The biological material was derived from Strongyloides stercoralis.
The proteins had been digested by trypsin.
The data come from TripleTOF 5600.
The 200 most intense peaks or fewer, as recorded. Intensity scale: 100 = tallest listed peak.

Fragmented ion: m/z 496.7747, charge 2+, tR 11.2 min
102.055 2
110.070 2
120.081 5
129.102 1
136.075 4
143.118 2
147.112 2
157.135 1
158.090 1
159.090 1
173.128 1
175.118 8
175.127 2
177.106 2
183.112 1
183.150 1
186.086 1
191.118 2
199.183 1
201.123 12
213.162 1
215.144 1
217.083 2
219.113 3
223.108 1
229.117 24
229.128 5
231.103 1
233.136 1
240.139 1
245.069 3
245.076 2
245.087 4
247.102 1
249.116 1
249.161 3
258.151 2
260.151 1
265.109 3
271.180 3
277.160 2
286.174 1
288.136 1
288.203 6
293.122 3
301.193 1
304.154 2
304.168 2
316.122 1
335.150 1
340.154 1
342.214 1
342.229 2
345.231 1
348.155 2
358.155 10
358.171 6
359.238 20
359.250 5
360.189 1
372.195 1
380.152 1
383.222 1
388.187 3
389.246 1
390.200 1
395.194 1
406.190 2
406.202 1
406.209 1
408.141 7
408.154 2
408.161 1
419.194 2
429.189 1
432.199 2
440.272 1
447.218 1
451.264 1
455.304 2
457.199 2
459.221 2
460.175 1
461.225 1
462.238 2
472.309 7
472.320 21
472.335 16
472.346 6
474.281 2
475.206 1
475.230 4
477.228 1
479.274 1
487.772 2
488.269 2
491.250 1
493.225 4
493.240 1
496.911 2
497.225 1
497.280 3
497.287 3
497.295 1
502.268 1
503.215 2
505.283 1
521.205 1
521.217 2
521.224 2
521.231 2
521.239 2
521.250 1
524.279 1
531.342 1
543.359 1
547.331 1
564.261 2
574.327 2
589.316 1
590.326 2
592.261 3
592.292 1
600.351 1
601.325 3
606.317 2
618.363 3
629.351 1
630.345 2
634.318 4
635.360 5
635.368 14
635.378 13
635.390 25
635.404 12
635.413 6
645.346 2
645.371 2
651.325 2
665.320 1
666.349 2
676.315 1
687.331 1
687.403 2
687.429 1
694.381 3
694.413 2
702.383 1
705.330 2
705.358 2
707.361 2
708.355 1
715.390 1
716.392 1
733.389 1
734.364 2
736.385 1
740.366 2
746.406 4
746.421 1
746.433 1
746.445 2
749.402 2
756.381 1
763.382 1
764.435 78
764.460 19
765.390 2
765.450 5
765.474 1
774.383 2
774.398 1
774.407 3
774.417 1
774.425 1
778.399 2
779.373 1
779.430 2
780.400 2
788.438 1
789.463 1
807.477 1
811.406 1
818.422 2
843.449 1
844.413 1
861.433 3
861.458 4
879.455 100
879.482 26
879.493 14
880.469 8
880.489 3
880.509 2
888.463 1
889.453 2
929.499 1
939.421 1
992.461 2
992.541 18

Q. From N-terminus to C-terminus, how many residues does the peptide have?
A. A total of 8 residues.

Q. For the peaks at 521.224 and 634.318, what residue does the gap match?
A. Between the peaks lies a gap of 113.094, matching leucine or isoleucine (L/I), for which the residue mass is 113.084.

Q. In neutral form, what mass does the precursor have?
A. Neutral mass = 2 × (m/z − 1.00728) = 991.535 Da.

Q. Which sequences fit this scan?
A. IDEYLAIR (confident, 99%)

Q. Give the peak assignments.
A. imm E (102.055) | imm Y (136.075) | y1-NH3 (158.090) | y1 (175.118) | a2 (201.123) | int DE-CO (217.083) | b2 (229.117) | int DE (245.076) | y2-NH3 (271.180) | y2 (288.203) | b3-H2O (340.154) | y3-NH3 (342.214) | b3 (358.155) | y3 (359.238) | int DEY (408.141) | y4-NH3 (455.304) | y4 (472.320) | prec-H2O²⁺ (487.772) | prec-NH3²⁺ (488.269) | a4 (493.225) | b4-H2O (503.215) | b4 (521.224) | y5-NH3 (618.363) | b5 (634.318) | y5 (635.390) | b6-H2O (687.331) | b6 (705.358) | y6-H2O (746.406) | y6 (764.435) | b7 (818.422) | y7-H2O (861.458) | y7 (879.455) | prec (992.541)

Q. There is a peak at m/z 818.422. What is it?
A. The ion b7 gives the peak at m/z 818.422; it corresponds to the first 7 residues (IDEYLAI), charge 1+.